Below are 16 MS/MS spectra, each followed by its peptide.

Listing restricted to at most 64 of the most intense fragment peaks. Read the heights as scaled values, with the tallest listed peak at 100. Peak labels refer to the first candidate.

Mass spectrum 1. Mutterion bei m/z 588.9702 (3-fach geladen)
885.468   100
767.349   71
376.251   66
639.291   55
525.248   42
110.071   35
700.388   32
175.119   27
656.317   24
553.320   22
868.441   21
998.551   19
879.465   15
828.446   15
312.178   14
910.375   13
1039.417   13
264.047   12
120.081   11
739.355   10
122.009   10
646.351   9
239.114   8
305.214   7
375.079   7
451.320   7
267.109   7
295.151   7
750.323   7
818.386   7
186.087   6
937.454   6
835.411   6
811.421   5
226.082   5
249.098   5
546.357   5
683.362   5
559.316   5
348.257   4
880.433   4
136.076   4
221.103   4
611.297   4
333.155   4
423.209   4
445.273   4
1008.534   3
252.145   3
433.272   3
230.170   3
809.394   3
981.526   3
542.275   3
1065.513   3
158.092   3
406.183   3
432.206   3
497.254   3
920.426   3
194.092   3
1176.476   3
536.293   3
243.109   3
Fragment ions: y1+ (175.119); y2+ (312.178); y4+ (553.320); y5+ (700.388); y6+ (828.446); y7+ (885.468); y8+ (998.551); b1+ (376.251); b2+ (525.248); b3+ (639.291); b4+ (767.349); b5+ (880.433); b6+ (937.454); b7+ (1065.513); y1-NH3+ (158.092); y2-NH3+ (295.151); y3-NH3+ (423.209); y4-NH3+ (536.293); y5-NH3+ (683.362); y6-NH3+ (811.421); y7-NH3+ (868.441); y8-NH3+ (981.526); b4-NH3+ (750.323); b6-NH3+ (920.426); a1+ (348.257); a2+ (497.254); a3+ (611.297); a4+ (739.355); int. GQ (186.087); int. NQ (243.109); int. C[+45.9877]N (264.047); int. GQF (333.155); H immonium (110.071); F immonium (120.081); intact tag (305.214)
Best hit: [+304.2071]-AC[+45.9877]NQLGQFLQHR
Assignment confidence: 90%

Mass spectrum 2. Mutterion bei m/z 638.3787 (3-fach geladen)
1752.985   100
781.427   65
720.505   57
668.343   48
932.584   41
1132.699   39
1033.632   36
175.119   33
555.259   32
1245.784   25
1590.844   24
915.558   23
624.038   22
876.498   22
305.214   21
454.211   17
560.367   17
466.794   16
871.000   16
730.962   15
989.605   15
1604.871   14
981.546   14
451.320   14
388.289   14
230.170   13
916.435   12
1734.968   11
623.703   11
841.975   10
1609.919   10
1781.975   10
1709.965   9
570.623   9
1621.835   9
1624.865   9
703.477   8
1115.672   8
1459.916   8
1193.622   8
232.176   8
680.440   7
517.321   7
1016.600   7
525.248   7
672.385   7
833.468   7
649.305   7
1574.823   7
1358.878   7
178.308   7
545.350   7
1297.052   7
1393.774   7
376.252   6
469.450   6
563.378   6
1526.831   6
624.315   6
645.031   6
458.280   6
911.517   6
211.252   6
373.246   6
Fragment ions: y1+ (175.119); y3+ (720.505); y5+ (932.584); y5++ (466.794); y6+ (1033.632); y6++ (517.321); y7+ (1132.699); y8+ (1245.784); y9+ (1358.878); y10+ (1459.916); b1+ (454.211); b2+ (555.259); b3+ (668.343); b4+ (781.427); b6+ (981.546); b8+ (1193.622); y3-NH3+ (703.477); y5-NH3+ (915.558); y5-NH3++ (458.280); y6-NH3+ (1016.600); y7-NH3+ (1115.672); intact tag (305.214)
Best hit: [+304.2071]-C[+45.9877]TLLVTPDLK[+304.2071]R
Assignment confidence: 90%

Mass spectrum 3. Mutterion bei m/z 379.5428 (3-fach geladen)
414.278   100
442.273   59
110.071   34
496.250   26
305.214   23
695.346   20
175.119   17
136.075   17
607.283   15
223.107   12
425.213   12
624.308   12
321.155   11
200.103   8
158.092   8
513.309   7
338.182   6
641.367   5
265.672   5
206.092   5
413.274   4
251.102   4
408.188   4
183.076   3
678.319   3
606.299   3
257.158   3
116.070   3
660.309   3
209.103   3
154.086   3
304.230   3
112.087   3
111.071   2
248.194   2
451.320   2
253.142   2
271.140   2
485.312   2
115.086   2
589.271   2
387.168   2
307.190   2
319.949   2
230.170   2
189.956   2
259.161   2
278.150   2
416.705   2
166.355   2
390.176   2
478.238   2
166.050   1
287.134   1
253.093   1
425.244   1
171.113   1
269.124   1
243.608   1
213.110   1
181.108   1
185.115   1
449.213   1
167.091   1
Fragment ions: y1+ (175.119); y2+ (338.182); y3+ (425.213); y3++ (213.110); y4+ (496.250); y5+ (624.308); y6+ (695.346); b1+ (442.273); b2+ (513.309); b2++ (257.158); b3+ (641.367); y1-NH3+ (158.092); y2-NH3+ (321.155); y3-NH3+ (408.188); y4-H2O+ (478.238); y5-H2O+ (606.299); y5-NH3+ (607.283); y6-NH3+ (678.319); a1+ (414.278); a2+ (485.312); int. AQ (200.103); int. SY-CO (223.107); int. SY (251.102); int. QAS-H2O (269.124); int. AQA (271.140); int. QAS (287.134); H immonium (110.071); R-NH3 immonium (112.087); Y immonium (136.075); intact tag (305.214)
Best hit: (+304.21)-HAQASYR
Assignment confidence: 99%

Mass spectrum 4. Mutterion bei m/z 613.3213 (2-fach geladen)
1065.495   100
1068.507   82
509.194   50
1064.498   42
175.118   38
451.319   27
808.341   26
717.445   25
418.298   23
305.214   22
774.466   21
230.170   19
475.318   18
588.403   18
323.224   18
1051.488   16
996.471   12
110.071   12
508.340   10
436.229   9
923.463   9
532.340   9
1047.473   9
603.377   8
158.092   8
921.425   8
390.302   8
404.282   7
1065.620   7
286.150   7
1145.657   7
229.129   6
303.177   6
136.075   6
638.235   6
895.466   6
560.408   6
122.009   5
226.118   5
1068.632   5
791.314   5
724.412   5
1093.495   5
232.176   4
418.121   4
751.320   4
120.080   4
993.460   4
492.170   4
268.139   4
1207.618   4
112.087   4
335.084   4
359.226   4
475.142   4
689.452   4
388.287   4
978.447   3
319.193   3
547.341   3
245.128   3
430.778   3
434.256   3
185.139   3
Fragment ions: y1+ (175.118); y2+ (303.177); y4+ (509.194); y5+ (638.235); y6+ (751.320); y7+ (808.341); b1+ (418.298); b2+ (475.318); b3+ (588.403); b4+ (717.445); b5+ (774.466); b6+ (923.463); y1-NH3+ (158.092); y2-NH3+ (286.150); y4-NH3+ (492.170); y7-NH3+ (791.314); a1+ (390.302); a3+ (560.408); a4+ (689.452); a6+ (895.466); int. GC[+45.9877]Q (335.084); R-NH3 immonium (112.087); intact tag (305.214)
Best hit: [+304.2071]-LGLEGC[+45.9877]QR
Assignment confidence: 90%

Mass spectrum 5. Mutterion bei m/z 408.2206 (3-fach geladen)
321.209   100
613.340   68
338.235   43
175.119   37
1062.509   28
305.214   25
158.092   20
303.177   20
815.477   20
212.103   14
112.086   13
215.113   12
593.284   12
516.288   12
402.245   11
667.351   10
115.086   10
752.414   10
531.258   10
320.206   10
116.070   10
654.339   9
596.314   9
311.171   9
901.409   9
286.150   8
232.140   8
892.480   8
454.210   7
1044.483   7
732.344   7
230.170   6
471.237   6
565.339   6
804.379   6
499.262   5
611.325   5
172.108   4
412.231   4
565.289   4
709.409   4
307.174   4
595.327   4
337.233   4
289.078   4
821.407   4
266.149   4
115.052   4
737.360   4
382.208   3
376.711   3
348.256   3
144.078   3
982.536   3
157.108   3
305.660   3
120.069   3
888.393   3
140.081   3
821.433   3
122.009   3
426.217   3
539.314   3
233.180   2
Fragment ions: y1+ (175.119); y2+ (232.140); y3+ (303.177); y4+ (402.245); y5+ (516.288); y6+ (613.340); y6++ (307.174); b1+ (454.210); b2++ (305.660); b4+ (821.407); y1-H2O+ (157.108); y1-NH3+ (158.092); y2-NH3+ (215.113); y3-NH3+ (286.150); y5-NH3+ (499.262); y6-NH3+ (596.314); y7-NH3+ (752.414); y7-NH3++ (376.711); b2-NH3+ (593.284); b4-NH3+ (804.379); a1+ (426.217); int. PNV (311.171); int. PNVA (382.208); R-NH3 immonium (112.086); intact tag (305.214)
Best hit: [+304.2071]-C[+45.9877]RPNVAGR
Assignment confidence: 90%

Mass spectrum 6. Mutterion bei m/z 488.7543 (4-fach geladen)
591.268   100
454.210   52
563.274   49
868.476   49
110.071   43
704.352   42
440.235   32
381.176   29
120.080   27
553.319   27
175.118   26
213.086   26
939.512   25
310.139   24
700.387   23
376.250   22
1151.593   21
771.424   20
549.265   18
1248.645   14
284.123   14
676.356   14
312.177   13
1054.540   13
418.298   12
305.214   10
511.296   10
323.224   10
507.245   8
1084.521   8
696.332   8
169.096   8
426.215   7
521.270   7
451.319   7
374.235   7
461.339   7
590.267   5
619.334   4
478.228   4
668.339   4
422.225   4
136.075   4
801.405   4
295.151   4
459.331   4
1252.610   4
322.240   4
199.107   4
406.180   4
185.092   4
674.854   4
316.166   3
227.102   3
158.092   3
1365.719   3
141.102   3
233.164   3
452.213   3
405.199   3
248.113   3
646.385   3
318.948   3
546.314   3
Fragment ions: y1+ (175.118); y2+ (312.177); y3+ (440.235); y4+ (553.319); y5+ (700.387); y6+ (771.424); y7+ (868.476); y8+ (939.512); y9+ (1054.540); y10+ (1151.593); y11+ (1248.645); b1+ (454.210); b2+ (591.268); b3+ (704.352); b4+ (801.405); b6++ (507.245); b7+ (1084.521); b9+ (1252.610); y1-NH3+ (158.092); y2-NH3+ (295.151); y3-H2O+ (422.225); a1+ (426.215); a2+ (563.274); a3+ (676.356); int. AP-CO (141.102); int. AP (169.096); int. PD-CO (185.092); int. PD (213.086); int. PDA (284.123); int. PPD (310.139); int. PAF (316.166); int. PPDA (381.176); int. PDAPA (452.213); int. PPDAP (478.228); int. PPDAPA (549.265); H immonium (110.071); F immonium (120.080); intact tag (305.214)
Best hit: [+304.2071]-C[+45.9877]HIPPDAPAFIQHR
Assignment confidence: 90%

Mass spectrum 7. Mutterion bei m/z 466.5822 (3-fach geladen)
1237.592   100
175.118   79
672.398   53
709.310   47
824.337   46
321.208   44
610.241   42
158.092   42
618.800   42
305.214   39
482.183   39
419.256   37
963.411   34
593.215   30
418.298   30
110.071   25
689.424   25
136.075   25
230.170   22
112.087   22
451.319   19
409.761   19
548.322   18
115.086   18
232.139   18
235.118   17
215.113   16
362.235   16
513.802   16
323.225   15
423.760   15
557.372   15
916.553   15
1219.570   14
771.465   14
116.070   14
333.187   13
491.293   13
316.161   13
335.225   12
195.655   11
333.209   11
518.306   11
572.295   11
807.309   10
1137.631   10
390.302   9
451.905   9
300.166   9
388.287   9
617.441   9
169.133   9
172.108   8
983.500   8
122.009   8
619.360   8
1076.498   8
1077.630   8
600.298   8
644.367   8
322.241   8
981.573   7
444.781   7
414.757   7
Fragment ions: y1+ (175.118); y2+ (232.139); y3+ (333.187); y4+ (482.183); y5+ (610.241); y6+ (709.310); y7+ (824.337); b1+ (418.298); b3+ (689.424); b5+ (916.553); y1-NH3+ (158.092); y2-NH3+ (215.113); y3-NH3+ (316.161); y5-NH3+ (593.215); y7-NH3+ (807.309); y8-NH3+ (963.411); b2-NH3+ (557.372); b3-NH3+ (672.398); b4-NH3+ (771.465); a1+ (390.302); R-NH3 immonium (112.087); intact tag (305.214)
Best hit: [+304.2071]-IRDVQC[+45.9877]TGR
Assignment confidence: 90%

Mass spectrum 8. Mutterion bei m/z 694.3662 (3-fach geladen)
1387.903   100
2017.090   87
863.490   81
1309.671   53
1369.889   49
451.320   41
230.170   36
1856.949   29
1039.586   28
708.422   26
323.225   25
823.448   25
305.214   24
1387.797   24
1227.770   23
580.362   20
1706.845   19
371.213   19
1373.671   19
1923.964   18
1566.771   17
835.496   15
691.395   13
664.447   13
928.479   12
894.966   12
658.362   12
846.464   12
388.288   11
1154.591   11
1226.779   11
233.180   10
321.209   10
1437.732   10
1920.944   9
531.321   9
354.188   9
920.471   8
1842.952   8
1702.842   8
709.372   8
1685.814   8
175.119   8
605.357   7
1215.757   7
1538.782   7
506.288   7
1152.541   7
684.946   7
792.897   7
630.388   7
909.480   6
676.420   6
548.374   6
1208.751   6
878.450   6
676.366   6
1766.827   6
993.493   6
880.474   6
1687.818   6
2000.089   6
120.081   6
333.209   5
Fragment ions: y1+ (451.320); y2+ (580.362); y3+ (708.422); y4+ (823.448); b5+ (863.490); b9+ (1373.671); y3-NH3+ (691.395); b2-NH3+ (531.321); b3-NH3+ (630.388); b5-NH3+ (846.464); b6-NH3+ (993.493); b9-CH4SO+ (1309.671); b10-CH4SO+ (1437.732); b11-CH4SO+ (1566.771); a5+ (835.496); F immonium (120.081); intact tag (305.214)
Best hit: (+304.21)-SRVTDM(+15.99)FTDQEK(+304.21)
Assignment confidence: 90%

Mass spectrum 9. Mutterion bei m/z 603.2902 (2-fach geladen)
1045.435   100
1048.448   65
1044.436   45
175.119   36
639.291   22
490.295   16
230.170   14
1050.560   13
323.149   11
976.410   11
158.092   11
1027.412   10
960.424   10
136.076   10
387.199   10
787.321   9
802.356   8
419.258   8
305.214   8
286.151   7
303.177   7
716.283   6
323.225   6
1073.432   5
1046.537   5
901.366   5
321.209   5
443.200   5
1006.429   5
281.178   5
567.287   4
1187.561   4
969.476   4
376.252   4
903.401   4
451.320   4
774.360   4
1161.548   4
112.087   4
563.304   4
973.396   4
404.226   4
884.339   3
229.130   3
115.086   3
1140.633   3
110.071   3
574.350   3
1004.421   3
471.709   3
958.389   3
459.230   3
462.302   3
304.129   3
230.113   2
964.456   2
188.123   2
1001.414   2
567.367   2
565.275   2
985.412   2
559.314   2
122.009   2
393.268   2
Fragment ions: y1+ (175.119); y3+ (303.177); y4+ (404.226); y5+ (567.287); y6+ (716.283); y7+ (787.321); b1+ (419.258); b2+ (490.295); b3+ (639.291); b4+ (802.356); b5+ (903.401); b6+ (960.424); y1-NH3+ (158.092); y2-NH3+ (229.130); y3-NH3+ (286.151); y4-NH3+ (387.199); a2+ (462.302); a4+ (774.360); int. TGA (230.113); R-NH3 immonium (112.087); Y immonium (136.076); intact tag (305.214)
Best hit: [+304.2071]-NAC[+45.9877]YTGAR
Assignment confidence: 90%

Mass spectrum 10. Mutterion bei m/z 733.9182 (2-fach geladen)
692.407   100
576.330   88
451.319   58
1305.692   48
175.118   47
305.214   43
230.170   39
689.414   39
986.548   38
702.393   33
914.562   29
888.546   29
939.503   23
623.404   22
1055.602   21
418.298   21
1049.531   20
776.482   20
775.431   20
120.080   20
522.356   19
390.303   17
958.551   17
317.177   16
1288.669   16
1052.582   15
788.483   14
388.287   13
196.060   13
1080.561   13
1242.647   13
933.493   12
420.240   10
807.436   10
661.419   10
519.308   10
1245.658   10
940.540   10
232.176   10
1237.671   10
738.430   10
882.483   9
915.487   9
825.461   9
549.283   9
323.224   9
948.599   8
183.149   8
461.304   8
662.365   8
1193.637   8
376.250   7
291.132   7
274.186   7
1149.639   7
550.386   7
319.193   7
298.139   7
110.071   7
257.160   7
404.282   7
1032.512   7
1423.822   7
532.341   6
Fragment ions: y1+ (175.118); y2+ (274.186); y6+ (692.407); y7+ (807.436); y9+ (1049.531); b1+ (418.298); b2+ (532.341); b4+ (775.431); b6+ (933.493); b7+ (1080.561); b8+ (1193.637); y2-NH3+ (257.160); y9-NH3+ (1032.512); b6-H2O+ (915.487); a1+ (390.303); F immonium (120.080); intact tag (305.214)
Best hit: (+304.21)-INQDGTFLVR
Assignment confidence: 99%

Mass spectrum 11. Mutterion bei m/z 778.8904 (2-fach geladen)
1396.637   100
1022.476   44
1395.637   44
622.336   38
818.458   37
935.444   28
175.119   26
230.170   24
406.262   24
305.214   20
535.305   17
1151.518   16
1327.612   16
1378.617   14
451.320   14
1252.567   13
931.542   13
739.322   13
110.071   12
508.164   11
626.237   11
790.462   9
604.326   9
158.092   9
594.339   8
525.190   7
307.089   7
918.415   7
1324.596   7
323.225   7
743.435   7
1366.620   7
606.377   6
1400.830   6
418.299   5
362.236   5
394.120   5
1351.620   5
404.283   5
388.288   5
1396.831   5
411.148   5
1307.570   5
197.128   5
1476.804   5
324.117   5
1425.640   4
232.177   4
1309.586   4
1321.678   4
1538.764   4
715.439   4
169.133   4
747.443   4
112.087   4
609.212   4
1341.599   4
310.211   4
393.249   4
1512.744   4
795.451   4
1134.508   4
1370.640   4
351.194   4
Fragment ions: y1+ (175.119); y2+ (324.117); y3+ (411.148); y4+ (525.190); y5+ (626.237); y6+ (739.322); y8+ (935.444); y9+ (1022.476); y10+ (1151.518); b1+ (406.262); b2+ (535.305); b3+ (622.336); b5+ (818.458); b6+ (931.542); y1-NH3+ (158.092); y2-NH3+ (307.089); y3-NH3+ (394.120); y4-NH3+ (508.164); y5-NH3+ (609.212); y8-NH3+ (918.415); b3-H2O+ (604.326); a3+ (594.339); a5+ (790.462); int. PV-CO (169.133); int. PV (197.128); int. PVL (310.211); R-NH3 immonium (112.087); intact tag (305.214)
Best hit: [+304.2071]-TESPVLTNSC[+45.9877]R
Assignment confidence: 90%

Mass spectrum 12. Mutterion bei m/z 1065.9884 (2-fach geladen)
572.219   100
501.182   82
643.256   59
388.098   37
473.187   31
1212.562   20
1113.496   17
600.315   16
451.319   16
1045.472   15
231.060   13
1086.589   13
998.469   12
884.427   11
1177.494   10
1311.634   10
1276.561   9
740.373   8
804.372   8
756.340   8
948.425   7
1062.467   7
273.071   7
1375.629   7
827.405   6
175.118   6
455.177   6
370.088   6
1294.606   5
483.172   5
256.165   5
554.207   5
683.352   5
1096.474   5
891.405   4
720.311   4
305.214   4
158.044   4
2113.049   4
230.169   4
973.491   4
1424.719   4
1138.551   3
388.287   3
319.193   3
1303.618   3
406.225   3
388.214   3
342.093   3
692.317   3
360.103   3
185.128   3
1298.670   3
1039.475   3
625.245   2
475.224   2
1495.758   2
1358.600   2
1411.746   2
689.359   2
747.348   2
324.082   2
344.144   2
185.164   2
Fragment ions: y1+ (451.319); y2+ (600.315); y3+ (747.348); y4+ (804.372); y5+ (891.405); y6+ (948.425); y7+ (1062.467); y8+ (1177.494); y9+ (1276.561); y10+ (1375.629); b1+ (158.044); b2+ (273.071); b3+ (388.098); b4+ (501.182); b5+ (572.219); b6+ (643.256); b7+ (756.340); y3-CH4SO+ (683.352); y4-CH4SO+ (740.373); y5-CH4SO+ (827.405); y6-CH4SO+ (884.427); y7-CH4SO+ (998.469); y8-CH4SO+ (1113.496); y9-CH4SO+ (1212.562); y10-CH4SO+ (1311.634); y10-NH3+ (1358.600); y11-CH4SO+ (1424.719); y12-CH4SO+ (1495.758); b3-H2O+ (370.088); b4-H2O+ (483.172); b5-H2O+ (554.207); b6-H2O+ (625.245); a3+ (360.103); a4+ (473.187); int. IA (185.128); int. DD (231.060); int. IAA (256.165); int. DDI (344.144); intact tag (305.214)
Best hit: [+42.0106]-DDDIAALVVDNGSGM[+15.9949]C[+45.9877]K[+304.2071]
Assignment confidence: 90%

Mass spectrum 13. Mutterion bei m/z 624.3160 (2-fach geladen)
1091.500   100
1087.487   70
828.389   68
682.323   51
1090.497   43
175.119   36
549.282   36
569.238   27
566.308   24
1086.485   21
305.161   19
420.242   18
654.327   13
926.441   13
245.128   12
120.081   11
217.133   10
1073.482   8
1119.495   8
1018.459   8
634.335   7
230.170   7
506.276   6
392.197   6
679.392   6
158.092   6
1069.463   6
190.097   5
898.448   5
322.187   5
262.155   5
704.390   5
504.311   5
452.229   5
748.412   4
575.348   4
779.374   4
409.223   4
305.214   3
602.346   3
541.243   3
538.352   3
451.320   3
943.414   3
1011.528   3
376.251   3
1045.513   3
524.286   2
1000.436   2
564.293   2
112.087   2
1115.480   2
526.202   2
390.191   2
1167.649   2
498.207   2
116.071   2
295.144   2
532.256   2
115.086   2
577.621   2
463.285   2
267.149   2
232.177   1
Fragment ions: y1+ (175.119); y2+ (322.187); y4+ (566.308); y5+ (679.392); y6+ (828.389); b1+ (420.242); b2+ (569.238); b3+ (682.323); b4+ (779.374); b5+ (926.441); y1-NH3+ (158.092); y2-NH3+ (305.161); y3-NH3+ (452.229); y4-NH3+ (549.282); a2+ (541.243); a3+ (654.327); a5+ (898.448); int. PF-CO (217.133); int. PF (245.128); int. FF-CO (267.149); int. FF (295.144); int. PFF (392.197); R-NH3 immonium (112.087); F immonium (120.081); intact tag (305.214)
Best hit: [+304.2071]-DC[+45.9877]IPFFR
Assignment confidence: 90%

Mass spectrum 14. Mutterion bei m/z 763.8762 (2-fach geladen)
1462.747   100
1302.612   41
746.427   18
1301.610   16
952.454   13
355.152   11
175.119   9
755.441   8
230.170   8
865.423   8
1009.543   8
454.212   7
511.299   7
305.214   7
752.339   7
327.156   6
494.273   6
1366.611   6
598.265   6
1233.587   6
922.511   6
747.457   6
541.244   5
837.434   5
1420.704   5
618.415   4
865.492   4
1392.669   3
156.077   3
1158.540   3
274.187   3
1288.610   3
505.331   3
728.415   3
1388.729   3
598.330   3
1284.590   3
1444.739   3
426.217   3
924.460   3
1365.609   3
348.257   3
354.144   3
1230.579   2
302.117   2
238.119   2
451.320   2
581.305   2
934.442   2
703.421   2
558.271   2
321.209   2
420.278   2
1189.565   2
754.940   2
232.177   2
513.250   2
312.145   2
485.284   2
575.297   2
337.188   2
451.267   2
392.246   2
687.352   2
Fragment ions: y1+ (175.119); y2+ (274.187); y5+ (575.297); b1+ (454.212); b2+ (541.244); b3+ (598.265); b5+ (752.339); b6+ (865.423); b7+ (952.454); y5-CH4SO+ (511.299); y5-NH3+ (558.271); y6-CH4SO+ (598.330); y9-CH4SO+ (865.492); y10-CH4SO+ (922.511); y11-CH4SO+ (1009.543); b7-H2O+ (934.442); b10-CH4SO+ (1189.565); a1+ (426.217); a2+ (513.250); a6+ (837.434); a7+ (924.460); intact tag (305.214)
Best hit: [+304.2071]-C[+45.9877]SGPGLSPGM[+15.9949]VR
Assignment confidence: 90%

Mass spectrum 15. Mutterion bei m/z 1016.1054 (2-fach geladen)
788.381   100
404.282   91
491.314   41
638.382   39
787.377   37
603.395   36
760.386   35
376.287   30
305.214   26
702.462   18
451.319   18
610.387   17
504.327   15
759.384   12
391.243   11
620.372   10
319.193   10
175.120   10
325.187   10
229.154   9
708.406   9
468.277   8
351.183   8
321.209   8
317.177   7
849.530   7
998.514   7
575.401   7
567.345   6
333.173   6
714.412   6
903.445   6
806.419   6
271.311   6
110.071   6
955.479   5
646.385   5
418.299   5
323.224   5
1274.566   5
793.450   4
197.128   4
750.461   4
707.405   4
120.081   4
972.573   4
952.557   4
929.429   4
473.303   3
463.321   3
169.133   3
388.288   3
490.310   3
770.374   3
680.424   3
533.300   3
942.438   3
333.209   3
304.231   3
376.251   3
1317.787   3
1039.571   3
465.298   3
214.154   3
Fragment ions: y1+ (451.319); y9+ (1317.787); b1+ (468.277); b2+ (567.345); b3+ (714.412); b6+ (1039.571); b4-H2O+ (793.450); F immonium (120.081); intact tag (305.214)
Best hit: (+304.21)-YVFPEVLLSEVK(+304.21)
Assignment confidence: 90%

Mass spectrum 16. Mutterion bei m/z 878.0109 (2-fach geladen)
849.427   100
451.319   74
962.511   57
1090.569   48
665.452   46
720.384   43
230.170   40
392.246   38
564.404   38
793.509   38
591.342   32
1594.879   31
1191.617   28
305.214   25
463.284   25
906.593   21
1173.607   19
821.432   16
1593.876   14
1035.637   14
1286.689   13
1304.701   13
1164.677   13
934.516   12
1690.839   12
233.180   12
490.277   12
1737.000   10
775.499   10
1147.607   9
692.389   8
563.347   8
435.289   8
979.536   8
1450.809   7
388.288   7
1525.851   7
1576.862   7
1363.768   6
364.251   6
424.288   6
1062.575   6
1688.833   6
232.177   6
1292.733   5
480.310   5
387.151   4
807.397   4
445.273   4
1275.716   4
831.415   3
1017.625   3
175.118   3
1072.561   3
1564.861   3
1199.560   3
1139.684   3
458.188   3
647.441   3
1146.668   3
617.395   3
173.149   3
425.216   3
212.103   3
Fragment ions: y1+ (451.319); y2+ (564.404); y3+ (665.452); y4+ (793.509); y5+ (906.593); y6+ (1035.637); y7+ (1164.677); y8+ (1292.733); y9+ (1363.768); b1+ (392.246); b2+ (463.284); b3+ (591.342); b4+ (720.384); b5+ (849.427); b6+ (962.511); b7+ (1090.569); b8+ (1191.617); b9+ (1304.701); y3-H2O+ (647.441); y4-H2O+ (775.499); y6-H2O+ (1017.625); y7-H2O+ (1146.668); y8-NH3+ (1275.716); b2-H2O+ (445.273); b5-H2O+ (831.415); b7-H2O+ (1072.561); b8-H2O+ (1173.607); b9-H2O+ (1286.689); a1+ (364.251); a2+ (435.289); a3+ (563.347); a4+ (692.389); a5+ (821.432); a6+ (934.516); a7+ (1062.575); int. QEE (387.151); int. AQEE (458.188); intact tag (305.214)
Best hit: (+304.21)-SAQEEIQTLK(+304.21)
Assignment confidence: 99%

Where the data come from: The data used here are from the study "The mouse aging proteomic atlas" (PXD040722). The sample derives from Mus musculus. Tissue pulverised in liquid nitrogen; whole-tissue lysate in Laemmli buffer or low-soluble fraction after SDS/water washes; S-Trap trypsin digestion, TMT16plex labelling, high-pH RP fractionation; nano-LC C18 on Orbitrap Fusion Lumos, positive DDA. Proteins were subjected to digestion with trypsin. The instrument was Orbitrap Fusion Lumos.